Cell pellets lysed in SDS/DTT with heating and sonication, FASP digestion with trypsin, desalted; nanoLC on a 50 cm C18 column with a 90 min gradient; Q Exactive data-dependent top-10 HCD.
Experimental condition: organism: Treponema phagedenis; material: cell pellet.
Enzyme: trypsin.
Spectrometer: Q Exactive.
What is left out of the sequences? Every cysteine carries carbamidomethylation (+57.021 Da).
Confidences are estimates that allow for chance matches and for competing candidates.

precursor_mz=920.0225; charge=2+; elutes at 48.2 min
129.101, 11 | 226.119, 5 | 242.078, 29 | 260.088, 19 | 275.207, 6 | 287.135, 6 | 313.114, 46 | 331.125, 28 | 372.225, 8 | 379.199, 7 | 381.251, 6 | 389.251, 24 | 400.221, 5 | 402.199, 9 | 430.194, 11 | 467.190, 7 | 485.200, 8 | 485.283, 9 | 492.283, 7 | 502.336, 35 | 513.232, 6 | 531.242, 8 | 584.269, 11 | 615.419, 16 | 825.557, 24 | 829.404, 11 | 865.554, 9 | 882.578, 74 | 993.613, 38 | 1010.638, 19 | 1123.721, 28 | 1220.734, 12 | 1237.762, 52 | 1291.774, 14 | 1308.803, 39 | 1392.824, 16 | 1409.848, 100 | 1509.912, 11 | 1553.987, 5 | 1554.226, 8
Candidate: DGSAVTANLQGPLIINKK (0.99)
Formula: C80H139N23O26
Calculated mass: 1838.0262 Da
Precursor error: +2.3 ppm
Share of listed intensity explained: 92%
Bond coverage: 13 of 17
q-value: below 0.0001
Source protein: Flagellar assembly factor FliW (fliW, A0A0B7GXC3)
Protein positions: 100-117
Precursor neutral mass: 1838.030 Da
Order not shown by the fragments: D1-S3, P12-L13
Marked peaks: y13 1409.848; y8 882.578; y11 1237.762; b4-18 313.114; y12 1308.803; y9-17 993.613; y4 502.336; b3-18 242.078; b4 331.125; y10 1123.721; y7 825.557; y3 389.251; b3 260.088; y9 1010.638; y13-17 1392.824; y5 615.419; y12-17 1291.774; y11-17 1220.734; b7-18 584.269; y1-18 129.101; b9 829.404; b5 430.194; y8-17 865.554; a5 402.199; b6 531.242; y3-17 372.225; y2 275.207; b6-18 513.232; internal GPLI 381.251; internal TAN 287.135; internal TANL 400.221